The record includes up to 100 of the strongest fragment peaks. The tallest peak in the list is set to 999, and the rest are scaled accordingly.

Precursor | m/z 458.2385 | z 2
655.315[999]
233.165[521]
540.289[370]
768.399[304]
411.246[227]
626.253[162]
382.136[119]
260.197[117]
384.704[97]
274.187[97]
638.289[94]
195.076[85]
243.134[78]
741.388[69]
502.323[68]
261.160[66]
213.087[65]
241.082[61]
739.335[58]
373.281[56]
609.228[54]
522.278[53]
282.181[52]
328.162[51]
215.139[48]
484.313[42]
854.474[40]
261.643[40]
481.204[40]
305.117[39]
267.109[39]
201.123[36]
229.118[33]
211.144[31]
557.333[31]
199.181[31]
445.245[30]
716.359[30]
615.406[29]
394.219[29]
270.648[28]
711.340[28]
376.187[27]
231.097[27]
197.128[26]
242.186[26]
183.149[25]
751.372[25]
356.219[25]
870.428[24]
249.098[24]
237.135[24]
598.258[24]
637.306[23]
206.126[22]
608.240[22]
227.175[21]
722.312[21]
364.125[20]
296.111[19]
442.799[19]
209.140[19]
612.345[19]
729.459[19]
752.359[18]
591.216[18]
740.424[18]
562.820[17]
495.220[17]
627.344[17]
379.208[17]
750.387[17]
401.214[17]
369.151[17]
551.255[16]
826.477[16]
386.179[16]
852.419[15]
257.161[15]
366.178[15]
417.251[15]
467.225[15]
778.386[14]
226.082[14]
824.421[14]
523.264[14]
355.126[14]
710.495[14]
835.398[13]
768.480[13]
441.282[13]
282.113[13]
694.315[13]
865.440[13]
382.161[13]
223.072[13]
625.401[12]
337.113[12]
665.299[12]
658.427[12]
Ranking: {"FLDEHVR": "almost certain, 99%"}
Modifications: none
Molecular formula: C41H62N12O12
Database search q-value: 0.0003
From protein: Branched-chain-amino-acid aminotransferase (ilvE, Q8KC21)
Taxon: Chlorobaculum tepidum
Measured neutral mass: 914.462 Da
Stretches of unproven order: V6-R7
Explained peaks: y2 (274.19), y3 (411.25), y4 (540.29), y4²⁺ (270.65), y5 (655.32), y5²⁺ (328.16), y6 (768.40), y6²⁺ (384.70), b2 (261.16), b3 (376.19), y2-NH3 (257.16), y3-NH3 (394.22), y4-H2O (522.28), y4-NH3 (523.26), y4-H2O²⁺ (261.64), y5-H2O (637.31), y5-NH3 (638.29), y6-H2O (750.39), y6-NH3 (751.37), a2 (233.17), int(LD-CO) (201.12), int(HV-CO) (209.14), int(LD) (229.12), int(HV) (237.14), int(EH-H2O) (249.10), int(EH) (267.11), int(DEH-H2O) (364.13), int(EHV) (366.18), int(DEH) (382.14), int(DEHV) (481.20), int(LDEH) (495.22)

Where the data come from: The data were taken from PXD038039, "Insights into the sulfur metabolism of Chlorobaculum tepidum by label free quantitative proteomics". The material is from Chlorobaculum tepidum TLS. Sample conditions: material: whole cell lysate; time: 20 hours post incubation. Proteolytic enzyme: trypsin. Fragment ions were generated by HCD.